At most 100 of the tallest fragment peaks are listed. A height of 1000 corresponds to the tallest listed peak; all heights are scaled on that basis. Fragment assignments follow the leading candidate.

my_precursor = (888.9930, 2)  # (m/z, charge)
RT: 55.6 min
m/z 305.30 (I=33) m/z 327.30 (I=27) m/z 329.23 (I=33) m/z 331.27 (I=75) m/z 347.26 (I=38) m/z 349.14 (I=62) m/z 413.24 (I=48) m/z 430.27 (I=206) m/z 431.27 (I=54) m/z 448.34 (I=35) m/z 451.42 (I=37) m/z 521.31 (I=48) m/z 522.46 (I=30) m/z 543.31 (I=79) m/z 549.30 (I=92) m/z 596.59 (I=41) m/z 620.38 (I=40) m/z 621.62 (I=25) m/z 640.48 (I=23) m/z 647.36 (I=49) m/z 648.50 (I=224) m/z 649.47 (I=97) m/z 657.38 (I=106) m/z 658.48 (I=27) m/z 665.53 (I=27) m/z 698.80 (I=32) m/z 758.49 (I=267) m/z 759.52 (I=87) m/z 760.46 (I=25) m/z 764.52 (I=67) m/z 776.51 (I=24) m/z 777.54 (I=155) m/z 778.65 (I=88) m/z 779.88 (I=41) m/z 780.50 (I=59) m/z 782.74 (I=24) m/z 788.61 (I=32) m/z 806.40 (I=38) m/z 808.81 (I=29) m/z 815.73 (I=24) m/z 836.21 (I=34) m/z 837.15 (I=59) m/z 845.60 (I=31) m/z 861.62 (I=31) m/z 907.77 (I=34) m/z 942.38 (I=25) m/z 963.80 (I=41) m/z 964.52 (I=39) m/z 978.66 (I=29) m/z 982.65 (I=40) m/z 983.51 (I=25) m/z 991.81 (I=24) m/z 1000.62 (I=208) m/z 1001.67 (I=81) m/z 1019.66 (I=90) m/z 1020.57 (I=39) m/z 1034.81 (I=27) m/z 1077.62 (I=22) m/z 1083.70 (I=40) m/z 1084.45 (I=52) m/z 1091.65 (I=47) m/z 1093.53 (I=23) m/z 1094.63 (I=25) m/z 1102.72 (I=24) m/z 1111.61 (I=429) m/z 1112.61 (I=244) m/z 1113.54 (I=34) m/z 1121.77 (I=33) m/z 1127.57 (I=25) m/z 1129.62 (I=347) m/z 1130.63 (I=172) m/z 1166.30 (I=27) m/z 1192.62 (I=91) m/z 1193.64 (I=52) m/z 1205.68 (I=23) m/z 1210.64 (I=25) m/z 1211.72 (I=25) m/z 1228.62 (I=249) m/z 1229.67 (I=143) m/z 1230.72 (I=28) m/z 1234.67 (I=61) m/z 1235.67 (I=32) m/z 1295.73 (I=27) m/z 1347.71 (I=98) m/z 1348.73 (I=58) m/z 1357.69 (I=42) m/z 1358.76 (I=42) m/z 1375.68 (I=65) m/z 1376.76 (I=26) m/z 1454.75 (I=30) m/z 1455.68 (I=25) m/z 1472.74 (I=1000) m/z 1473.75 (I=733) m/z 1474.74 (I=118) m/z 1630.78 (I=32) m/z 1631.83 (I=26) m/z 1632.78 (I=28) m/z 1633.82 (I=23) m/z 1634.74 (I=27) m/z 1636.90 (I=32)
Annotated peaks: y4-17 413.24; y4 430.27; y4 isotope 431.27; a2 521.31; y5 543.31; b2 549.30; a3 620.38; b3 648.50; b3 isotope 649.47; y6 657.38; y6 isotope 658.48; y7 758.49; b4 777.54; b4 isotope 778.65; y9-18 982.65; y9 1000.62; b6 1019.66; b6 isotope 1020.57; b7-18 1102.72; y10-18 1111.61; y10-18 isotope 1112.61; y10 1129.62; y10 isotope 1130.63; y11-18 1210.64; y11-17 1211.72; y11 1228.62; y11 isotope 1229.67; b8 1234.67; b8 isotope 1235.67; b9 1347.71; b9 isotope 1348.73; y12-18 1357.69; y12 1375.68; y12 isotope 1376.76
Best candidate: (itraq8)-PFVELETNLPASR (confidence 99%)
Mods: an iTRAQ 8-plex tag on the N-terminus
Molecular formula: C73[13C]7H129N20[15N]O24
Precursor mass error: -0.6 ppm
Bonds covered: 8 of 12
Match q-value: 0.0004
Residues the ladder does not order: L5-E6, P10-R13

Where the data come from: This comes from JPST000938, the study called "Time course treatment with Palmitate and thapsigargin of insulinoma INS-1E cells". Sample from Rattus rattus. Sample conditions: material: INS-1E insulinoma cells; strain: INS-1E. Cleaved with trypsin. MS2 spectra: CID, acquired on LTQ Orbitrap Velos. Low-resolution MS/MS; allow 0.5 m/z on fragment masses.